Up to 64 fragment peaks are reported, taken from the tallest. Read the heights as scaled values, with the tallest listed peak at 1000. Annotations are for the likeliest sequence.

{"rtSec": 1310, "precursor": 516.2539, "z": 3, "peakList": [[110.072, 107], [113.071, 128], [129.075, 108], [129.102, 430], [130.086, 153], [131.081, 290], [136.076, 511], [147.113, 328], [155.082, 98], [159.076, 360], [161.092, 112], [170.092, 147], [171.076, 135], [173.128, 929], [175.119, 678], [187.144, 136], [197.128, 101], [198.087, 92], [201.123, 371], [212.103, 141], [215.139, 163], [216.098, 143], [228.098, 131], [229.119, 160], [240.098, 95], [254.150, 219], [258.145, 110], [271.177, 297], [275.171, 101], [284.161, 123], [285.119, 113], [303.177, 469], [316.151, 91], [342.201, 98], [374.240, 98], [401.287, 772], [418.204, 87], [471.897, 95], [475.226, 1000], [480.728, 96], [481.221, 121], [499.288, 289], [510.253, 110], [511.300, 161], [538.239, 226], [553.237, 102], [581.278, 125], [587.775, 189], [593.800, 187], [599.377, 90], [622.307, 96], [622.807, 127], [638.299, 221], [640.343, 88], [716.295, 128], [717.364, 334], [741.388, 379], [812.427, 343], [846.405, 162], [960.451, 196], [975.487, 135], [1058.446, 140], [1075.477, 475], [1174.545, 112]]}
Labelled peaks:
131.081: a2
159.076: b2
175.119: y1
254.150: b3-H2O
303.177: y3
316.151: TVD internal
418.204: y4
475.226: y5
480.728: y8++
510.253: precursor-H2O+++
538.239: y9++
587.775: y10++
638.299: y11++
717.364: y6
846.405: y7
960.451: y8
1058.446: y9-NH3
1075.477: y9
1174.545: y10
Assignment: ASLTVDNEK[+114.0429]GDGAR
Probability correct: 0.99
Also possible: none found
Elemental formula: C61H103N21O26; Theoretical neutral mass: 1545.7383 Da; Precursor error: +1.0 ppm; Matched intensity: 38%; Cleavages seen: 11 of 13; Order taken from the database: A1-S2, G12-A13

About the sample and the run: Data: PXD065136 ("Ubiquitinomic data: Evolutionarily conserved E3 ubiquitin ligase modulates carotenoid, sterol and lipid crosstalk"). Origin (species): Phaffia rhodozyma. The study asks how the E3 ubiquitin ligase PTR1 regulates carotenoid, sterol and lipid metabolism in the astaxanthin-producing yeast Xanthophyllomyces dendrorhous. Ubiquitinated peptides from wild-type strain CBS 6938 cells were compared with those from a PTR1-disrupted mutant. The sample: strain: CBS 6938; genotype: wild type; material: cells; time: 12 h culture; extract: K-ε-GG ubiquitin remnant peptide enrichment. Digestion was done with trypsin. Recorded with HCD fragmentation (instrument: Q Exactive HF-X).